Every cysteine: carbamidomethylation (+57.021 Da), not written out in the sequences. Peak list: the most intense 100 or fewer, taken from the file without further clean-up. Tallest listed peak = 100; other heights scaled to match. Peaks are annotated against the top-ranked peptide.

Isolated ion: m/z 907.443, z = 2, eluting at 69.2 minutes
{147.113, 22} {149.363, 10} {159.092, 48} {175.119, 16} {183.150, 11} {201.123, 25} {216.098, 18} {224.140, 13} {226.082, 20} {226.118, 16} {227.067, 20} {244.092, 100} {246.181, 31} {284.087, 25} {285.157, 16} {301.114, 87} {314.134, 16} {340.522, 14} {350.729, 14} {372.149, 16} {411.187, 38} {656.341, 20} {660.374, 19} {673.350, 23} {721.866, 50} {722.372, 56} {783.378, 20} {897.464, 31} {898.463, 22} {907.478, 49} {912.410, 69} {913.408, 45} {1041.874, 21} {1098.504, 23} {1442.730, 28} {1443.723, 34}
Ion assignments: y(1) = 147.11, imm(W) = 159.09, a(2) = 216.10, b(2)-H2O = 226.08, int(GAP) = 226.12, b(2)-NH3 = 227.07, b(2) = 244.09, y(2) = 246.18, b(3)-NH3 = 284.09, b(3) = 301.11, int(PTD) = 314.13, b(4) = 372.15, int(PPTD) = 411.19, y(5) = 660.37, y(12)^2+ = 673.35, y(13)^2+ = 721.87, y(13)^2+ isotope = 722.37, y(13) = 1442.73, y(13) isotope = 1443.72
Sequences that fit:
- NEGAPPTDMGALEWVVK - probable
Elemental formula: C80H124N20O26S; Protein: ABC transporter ATP-binding protein ARB1 (MMYC01_206137, A0A175W1Z3); Residues: 158-174; Species: Madurella mycetomatis; Observed mass: 1812.871 Da; Termini: one end was not made by the enzyme

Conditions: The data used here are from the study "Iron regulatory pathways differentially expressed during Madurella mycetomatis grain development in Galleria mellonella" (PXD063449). This one is from Madurella mycetomatis. Experimental condition: strain: MM55; material: mycelia; treatment: iron limitation; time: 7 days; medium: iron-deplete yeast nitrogen base with glucose and glutamine, pH 6.5; extract: SDS lysate, FASP tryptic digest. The proteins had been digested by trypsin. Tandem mass spectra were obtained on Q Exactive by means of HCD fragmentation.